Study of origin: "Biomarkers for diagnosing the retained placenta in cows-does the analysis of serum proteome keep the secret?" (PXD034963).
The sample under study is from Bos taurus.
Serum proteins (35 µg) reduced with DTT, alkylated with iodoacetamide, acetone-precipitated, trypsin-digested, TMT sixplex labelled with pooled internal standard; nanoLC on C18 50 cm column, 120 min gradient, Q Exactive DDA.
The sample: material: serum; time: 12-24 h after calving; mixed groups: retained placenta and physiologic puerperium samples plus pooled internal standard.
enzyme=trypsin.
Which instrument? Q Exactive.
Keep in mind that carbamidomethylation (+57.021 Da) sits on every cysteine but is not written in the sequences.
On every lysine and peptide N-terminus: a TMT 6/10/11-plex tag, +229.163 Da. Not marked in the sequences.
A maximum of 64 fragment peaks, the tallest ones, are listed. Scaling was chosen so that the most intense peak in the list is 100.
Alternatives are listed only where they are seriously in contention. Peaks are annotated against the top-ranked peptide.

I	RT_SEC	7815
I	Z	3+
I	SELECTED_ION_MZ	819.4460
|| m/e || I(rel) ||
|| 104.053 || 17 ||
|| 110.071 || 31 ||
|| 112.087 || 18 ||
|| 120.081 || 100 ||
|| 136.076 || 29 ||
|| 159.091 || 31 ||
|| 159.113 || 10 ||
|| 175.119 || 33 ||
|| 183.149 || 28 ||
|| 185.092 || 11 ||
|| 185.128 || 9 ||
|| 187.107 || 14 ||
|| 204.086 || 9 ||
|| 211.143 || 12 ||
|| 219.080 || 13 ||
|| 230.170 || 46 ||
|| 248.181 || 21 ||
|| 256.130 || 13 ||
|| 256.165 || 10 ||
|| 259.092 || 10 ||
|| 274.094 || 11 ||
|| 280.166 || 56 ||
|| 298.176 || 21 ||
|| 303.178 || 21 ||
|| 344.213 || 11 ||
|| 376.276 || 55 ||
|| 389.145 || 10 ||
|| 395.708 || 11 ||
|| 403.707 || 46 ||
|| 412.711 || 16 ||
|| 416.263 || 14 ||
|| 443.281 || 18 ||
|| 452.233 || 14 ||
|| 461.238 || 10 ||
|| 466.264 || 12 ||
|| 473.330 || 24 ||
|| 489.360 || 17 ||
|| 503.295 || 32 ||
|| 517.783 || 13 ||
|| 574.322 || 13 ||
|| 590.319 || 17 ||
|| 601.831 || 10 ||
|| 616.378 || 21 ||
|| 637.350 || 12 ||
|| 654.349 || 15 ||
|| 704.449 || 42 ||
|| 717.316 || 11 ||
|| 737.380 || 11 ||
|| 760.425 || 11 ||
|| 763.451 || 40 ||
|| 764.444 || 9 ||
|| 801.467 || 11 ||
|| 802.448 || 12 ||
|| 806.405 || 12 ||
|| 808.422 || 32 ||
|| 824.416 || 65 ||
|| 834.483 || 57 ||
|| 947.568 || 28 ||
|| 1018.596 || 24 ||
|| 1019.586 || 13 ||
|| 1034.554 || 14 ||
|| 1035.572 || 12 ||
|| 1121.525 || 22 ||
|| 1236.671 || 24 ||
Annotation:
175.119 → y1
303.178 → y3
416.263 → y4
503.295 → y5
616.378 → y6
763.451 → y7
834.483 → y8
947.568 → y9
1018.596 → y10
1236.671 → y12
344.213 → b1
443.281 → b2
590.319 → b3
737.380 → b4
824.416 → b5
1034.554 → b7
806.405 → b5-18
256.165 → int ALA
280.166 → int SPL-18
298.176 → int SPL
104.053 → imm(M)
112.087 → imm(R-17)
120.081 → imm(F)
230.170 → cleaved tag
Best hit: NVM(+15.99)FSPLSVSMALAFLSLGAR
Confidence in the match: 0.99
Modified residues: oxidation on M3
Monoisotopic mass: 2455.3170 Da
Intensity explained: 50%
Backbone bonds with an ion: 16 of 20
Order not shown by the fragments: P6-L7, S8-V9, S10-M11, G19-A20